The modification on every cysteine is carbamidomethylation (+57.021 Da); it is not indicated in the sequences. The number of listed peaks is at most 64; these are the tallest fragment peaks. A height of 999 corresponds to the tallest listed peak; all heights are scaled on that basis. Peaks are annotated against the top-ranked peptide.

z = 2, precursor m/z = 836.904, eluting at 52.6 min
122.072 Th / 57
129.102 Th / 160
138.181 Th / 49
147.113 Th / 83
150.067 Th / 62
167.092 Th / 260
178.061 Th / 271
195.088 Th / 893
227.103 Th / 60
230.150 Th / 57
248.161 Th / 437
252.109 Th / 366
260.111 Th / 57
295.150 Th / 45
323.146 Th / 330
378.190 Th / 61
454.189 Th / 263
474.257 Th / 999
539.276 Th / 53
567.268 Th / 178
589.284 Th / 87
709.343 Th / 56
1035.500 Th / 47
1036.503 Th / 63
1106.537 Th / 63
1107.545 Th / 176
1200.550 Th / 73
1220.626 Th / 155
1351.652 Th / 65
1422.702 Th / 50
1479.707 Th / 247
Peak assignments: 129.102: y1-H2O; 147.113: y1; 167.092: a2; 195.088: b2; 227.103: int PE; 230.150: y2-H2O; 248.161: y2; 252.109: b3; 295.150: a4; 323.146: b4; 454.189: b5; 474.257: y4; 539.276: a6; 567.268: b6; 589.284: y5; 709.343: b8; 1035.500: y9; 1106.537: y10
Hits:
- GHGAMIAAEFVDPETK, probability 99%
Modifications: none; Elemental formula: C73H113N19O24S; Calculated monoisotopic mass: 1671.7927 Da; Cleavages seen: 11 of 15; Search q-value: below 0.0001; From protein: 4-aminobutyrate aminotransferase (gabT, A0A4Y4B4Y3); Measured neutral mass: 1671.793 Da; Order not shown by the fragments: G1-H2, E9-V11, P13-E14

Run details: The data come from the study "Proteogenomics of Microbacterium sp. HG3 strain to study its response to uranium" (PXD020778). The biological material was derived from Microbacterium sp. The study examines the proteome of Microbacterium sp. HG3 exposed to 10 µM uranyl nitrate compared with unexposed control cultures. Samples were taken 30 min, 4 h and 24 h after exposure, and spectra were searched against a protein database derived from the strain's complete genome. Protein cleavage by trypsin. Instrument | Q Exactive HF.